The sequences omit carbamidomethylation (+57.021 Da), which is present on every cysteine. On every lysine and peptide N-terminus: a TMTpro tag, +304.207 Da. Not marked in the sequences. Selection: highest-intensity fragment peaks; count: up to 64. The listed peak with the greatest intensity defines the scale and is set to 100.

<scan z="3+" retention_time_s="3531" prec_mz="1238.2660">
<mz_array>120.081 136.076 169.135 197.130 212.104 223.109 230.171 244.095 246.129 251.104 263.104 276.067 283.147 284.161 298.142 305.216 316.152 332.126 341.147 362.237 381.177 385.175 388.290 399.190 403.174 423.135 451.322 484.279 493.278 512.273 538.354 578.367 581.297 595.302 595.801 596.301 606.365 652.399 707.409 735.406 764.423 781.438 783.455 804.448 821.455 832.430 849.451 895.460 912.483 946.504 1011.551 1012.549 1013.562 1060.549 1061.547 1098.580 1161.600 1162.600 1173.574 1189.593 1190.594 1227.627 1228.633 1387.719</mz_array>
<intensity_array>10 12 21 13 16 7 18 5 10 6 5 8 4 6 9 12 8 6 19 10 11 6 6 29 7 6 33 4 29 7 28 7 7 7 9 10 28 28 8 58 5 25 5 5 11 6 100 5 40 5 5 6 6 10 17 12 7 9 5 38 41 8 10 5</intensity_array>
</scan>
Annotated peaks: [(451.322, "y1"), (538.354, "y2"), (652.399, "y3"), (781.438, "y4"), (912.483, "y5"), (1011.551, "y6"), (1098.580, "y7"), (1227.627, "y8"), (362.237, "b1"), (493.278, "b2"), (606.365, "b3"), (735.406, "b4"), (849.451, "b5"), (946.504, "b6"), (1060.549, "b7"), (1189.593, "b8"), (895.460, "y5-NH3"), (832.430, "b5-NH3"), (578.367, "a3"), (707.409, "a4"), (821.455, "a5"), (1161.600, "a8"), (169.135, "int(PV-CO)"), (197.130, "int(PV)"), (212.104, "int(NP)"), (223.109, "int(SY-CO)"), (244.095, "int(EN)"), (251.104, "int(SY)"), (263.104, "int(FD)"), (276.067, "int(DC)"), (284.161, "int(PVS)"), (298.142, "int(SDL-H2O)"), (316.152, "int(SDL)"), (341.147, "int(ENP)"), (399.190, "int(PVSD)"), (423.135, "int(FDC)"), (512.273, "int(PVSDL)"), (120.081, "imm(F)"), (136.076, "imm(Y)"), (305.216, "whole tag"), (1012.549, "y6 iso1"), (1162.600, "a8 iso1"), (1190.594, "b8 iso1"), (1228.633, "y8 iso1")]
Potential peptides:
1) GMLENPNEPVSDLSYFDCIESVMENSK	99%
Formula: C147[13C]14H252N34[15N]4O55S3
Calculated mass: 3711.7603 Da
Error: +4.3 ppm
Bonds covered: 16 of 26
Protein's organism: Mus musculus

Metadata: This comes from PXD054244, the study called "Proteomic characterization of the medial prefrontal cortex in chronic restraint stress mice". The sample originates from Mus musculus. Conditions of this sample: material: medial prefrontal cortex. The proteins were cleaved with trypsin. Data acquired on Orbitrap Fusion Lumos.